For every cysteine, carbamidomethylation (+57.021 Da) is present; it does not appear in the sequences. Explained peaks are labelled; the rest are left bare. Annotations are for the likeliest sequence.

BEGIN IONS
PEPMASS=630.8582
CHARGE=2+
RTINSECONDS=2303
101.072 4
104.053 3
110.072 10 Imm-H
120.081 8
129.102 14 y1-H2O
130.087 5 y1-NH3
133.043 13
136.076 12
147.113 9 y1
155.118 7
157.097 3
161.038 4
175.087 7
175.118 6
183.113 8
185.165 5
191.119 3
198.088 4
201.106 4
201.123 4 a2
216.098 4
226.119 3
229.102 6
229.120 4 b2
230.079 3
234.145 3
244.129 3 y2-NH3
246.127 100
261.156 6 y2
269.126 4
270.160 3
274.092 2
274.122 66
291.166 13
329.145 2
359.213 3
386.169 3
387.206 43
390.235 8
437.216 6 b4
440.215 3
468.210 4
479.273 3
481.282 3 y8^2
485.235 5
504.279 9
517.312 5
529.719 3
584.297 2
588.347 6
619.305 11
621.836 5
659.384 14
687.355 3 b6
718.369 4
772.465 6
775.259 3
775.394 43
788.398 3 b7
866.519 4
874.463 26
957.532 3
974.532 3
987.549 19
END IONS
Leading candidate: DLAHIHTVINK, probable
Calculated mass: 1259.6986 Da; Precursor error: +2.6 ppm; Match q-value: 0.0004; Stretches of unproven order: D1-L2, I5-H6, V8-I9

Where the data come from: The protease here was trypsin. The technique used to fragment the peptides was HCD.